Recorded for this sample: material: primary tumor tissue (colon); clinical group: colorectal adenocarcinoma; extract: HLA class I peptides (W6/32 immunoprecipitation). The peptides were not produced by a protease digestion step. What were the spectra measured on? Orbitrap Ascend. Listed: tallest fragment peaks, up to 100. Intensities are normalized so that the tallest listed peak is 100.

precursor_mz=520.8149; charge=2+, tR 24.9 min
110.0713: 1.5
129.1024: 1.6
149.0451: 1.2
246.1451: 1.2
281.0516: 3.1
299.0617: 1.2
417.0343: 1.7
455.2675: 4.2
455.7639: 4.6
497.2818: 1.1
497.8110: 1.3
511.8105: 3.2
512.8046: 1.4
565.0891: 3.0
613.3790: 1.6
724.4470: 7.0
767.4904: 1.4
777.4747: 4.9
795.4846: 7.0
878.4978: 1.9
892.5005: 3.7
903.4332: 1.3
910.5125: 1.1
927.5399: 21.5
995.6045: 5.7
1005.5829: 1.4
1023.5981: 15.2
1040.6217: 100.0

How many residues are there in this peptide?
9 amino acid residues.

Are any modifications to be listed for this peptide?
Yes, it has cyclisation to pyroglutamate on the N-terminus.

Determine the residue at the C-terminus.
Leucine or isoleucine, written L/I.

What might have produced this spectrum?
[Gln->pyro-Glu]-QTKRVKANL
Confidence: near certain

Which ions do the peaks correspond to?
mz,ion
246.1451,y2+
455.2675,b8++
497.2818,b4+
511.8105,parent-H2O++
724.4470,b6+
767.4904,a7+
777.4747,b7-H2O+
795.4846,b7+
892.5005,b8-NH3+
1040.6217,parent+

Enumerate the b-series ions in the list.
b4, b6, b7 and b8.

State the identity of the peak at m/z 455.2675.
m/z 455.2675 is assigned as b8++, that is, the first 8 residues (QTKRVKAN), charge 2+.